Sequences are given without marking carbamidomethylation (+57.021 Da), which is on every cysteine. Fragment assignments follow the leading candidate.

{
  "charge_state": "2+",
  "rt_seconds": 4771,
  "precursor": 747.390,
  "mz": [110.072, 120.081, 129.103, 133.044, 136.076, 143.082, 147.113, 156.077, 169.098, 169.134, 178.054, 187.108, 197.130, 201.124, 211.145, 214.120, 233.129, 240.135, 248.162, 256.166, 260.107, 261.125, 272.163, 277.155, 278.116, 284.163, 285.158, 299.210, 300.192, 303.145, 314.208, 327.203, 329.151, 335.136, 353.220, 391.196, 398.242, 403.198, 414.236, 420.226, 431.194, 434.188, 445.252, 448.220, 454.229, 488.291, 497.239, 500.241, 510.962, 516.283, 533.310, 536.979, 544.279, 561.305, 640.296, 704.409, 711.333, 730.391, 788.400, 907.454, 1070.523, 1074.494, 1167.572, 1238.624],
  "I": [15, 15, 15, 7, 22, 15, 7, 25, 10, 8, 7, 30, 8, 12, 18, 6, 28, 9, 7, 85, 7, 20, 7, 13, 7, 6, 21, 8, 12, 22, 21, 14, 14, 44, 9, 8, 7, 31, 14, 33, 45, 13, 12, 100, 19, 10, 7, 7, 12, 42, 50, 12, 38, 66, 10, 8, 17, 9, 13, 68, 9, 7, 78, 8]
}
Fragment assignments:
mz,ion
147.113,y1 +K
248.162,y2 +T
640.296,y6
711.333,y7 +A
907.454,y9 +PV
454.229,y9++
1070.523,y10 +Y
1167.572,y11 +P
143.082,b2 +AA
256.166,b3 +L
327.203,b4 +A
129.103,y1-H2O
299.210,a4
285.158,int(VAGG)
353.220,int(ALAP)
497.239,int(PVAGGD)
136.076,immonium Y
Possible sequences:
  AALAPYPVAGGDYTK (very strong)
Modified residues: none
Cleavages seen: 9 of 14
Protein match: Dystroglycan 1 (NEMVEDRAFT_v1g244701, A7SEJ5)
Observed mass: 1492.765 Da
Order not shown by the fragments: P7-V8, G10-Y13

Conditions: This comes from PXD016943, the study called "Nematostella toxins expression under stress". The sample was sourced from Nematostella vectensis. Experimental condition: material: whole polyps (3 females pooled); strain: North Carolina population; treatment: control (20 °C, normal conditions). The digest was prepared with trypsin. For these measurements the instrument was Q Exactive and fragmentation was done by HCD.